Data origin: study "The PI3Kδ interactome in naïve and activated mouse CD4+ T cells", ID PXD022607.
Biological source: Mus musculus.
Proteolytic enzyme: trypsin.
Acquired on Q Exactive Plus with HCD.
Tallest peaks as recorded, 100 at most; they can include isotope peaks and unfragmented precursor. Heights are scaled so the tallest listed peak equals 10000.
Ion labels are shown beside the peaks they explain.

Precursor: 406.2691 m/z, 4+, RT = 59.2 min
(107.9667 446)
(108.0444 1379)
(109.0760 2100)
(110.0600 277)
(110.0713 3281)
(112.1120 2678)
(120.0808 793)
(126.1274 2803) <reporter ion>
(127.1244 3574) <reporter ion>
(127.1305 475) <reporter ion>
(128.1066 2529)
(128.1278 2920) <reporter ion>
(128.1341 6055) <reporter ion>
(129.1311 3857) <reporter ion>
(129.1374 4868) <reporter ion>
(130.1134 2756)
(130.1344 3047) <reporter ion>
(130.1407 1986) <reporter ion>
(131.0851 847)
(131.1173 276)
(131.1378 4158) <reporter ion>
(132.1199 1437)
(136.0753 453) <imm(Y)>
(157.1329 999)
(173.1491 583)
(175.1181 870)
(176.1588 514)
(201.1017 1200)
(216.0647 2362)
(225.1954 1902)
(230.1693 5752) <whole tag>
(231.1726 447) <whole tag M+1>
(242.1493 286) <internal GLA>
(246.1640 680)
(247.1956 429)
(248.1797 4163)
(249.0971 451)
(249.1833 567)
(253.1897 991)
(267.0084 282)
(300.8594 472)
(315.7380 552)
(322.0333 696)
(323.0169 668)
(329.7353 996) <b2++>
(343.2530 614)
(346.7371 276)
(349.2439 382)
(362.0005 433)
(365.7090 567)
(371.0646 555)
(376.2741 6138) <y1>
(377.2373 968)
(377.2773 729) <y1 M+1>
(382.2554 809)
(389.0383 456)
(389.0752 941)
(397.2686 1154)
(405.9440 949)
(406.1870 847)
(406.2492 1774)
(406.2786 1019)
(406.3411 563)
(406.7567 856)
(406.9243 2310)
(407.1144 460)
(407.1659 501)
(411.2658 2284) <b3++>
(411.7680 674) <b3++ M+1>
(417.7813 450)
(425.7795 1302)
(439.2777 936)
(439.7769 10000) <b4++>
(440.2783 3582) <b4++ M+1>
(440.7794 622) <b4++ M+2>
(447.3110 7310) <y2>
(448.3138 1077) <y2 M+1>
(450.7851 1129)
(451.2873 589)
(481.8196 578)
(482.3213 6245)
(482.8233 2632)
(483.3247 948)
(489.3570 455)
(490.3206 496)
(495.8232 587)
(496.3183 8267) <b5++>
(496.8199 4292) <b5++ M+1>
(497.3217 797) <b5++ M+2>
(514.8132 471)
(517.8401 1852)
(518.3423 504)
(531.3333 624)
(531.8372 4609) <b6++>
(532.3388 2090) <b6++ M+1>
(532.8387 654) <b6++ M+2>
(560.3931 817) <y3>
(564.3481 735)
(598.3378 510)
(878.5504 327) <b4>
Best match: (+229.16)-K(+229.16)AYGLALAK(+229.16), 0.99
Modifications: a TMT 6/10/11-plex tag on the N-terminus, a TMT 6/10/11-plex tag on K1 and a TMT 6/10/11-plex tag on K9; Chemical formula: C68[13C]12H135N14[15N]3O17; Calculated mass: 1621.0535 Da; Explained intensity: 56%; Backbone bonds with an ion: 7 of 8; From protein: Transketolase (Tkt, P40142); Species: Mus musculus; Order not fixed by the main ion series: K1-A2